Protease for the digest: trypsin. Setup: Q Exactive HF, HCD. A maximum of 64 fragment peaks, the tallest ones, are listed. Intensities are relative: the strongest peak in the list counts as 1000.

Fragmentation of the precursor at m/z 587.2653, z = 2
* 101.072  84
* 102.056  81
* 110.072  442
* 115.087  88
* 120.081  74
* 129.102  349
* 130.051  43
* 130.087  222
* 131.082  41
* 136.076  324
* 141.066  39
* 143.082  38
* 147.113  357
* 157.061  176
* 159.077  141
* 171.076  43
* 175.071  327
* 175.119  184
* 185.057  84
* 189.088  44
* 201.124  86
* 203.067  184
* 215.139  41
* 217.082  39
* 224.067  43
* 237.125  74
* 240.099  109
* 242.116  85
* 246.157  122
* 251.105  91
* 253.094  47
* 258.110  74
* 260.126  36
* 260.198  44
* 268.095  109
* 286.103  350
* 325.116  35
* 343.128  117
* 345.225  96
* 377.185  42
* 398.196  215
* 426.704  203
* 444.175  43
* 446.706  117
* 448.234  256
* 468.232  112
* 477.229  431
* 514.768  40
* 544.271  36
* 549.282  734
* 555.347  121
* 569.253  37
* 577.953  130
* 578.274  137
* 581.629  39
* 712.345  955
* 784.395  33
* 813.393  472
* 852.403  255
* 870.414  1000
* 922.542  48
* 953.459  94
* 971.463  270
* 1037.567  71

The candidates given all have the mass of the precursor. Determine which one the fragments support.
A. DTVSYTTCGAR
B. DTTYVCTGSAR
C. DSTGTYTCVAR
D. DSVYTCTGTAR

C, i.e. DSTGTYTCVAR.

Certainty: 99%
Explained peaks:
int(TG-CO): 131.082
Imm-Y: 136.076
int(TG-H2O): 141.066
int(TG): 159.077
int(ST-H2O): 171.076
a2: 175.071
y1: 175.119
b2-H2O: 185.057
int(ST): 189.088
b2: 203.067
int(TGT-H2O): 242.116
y2: 246.157
int(TGT): 260.126
b3-H2O: 286.103
b4-H2O: 343.128
y3: 345.225
y7-H2O++: 398.196
y8-H2O++: 426.704
b5-H2O: 444.175
y4: 448.234
y9-H2O++: 477.229
y5: 549.282
y6: 712.345
y7: 813.393
y8-H2O: 852.403
y8: 870.414
y9-H2O: 953.459
y9: 971.463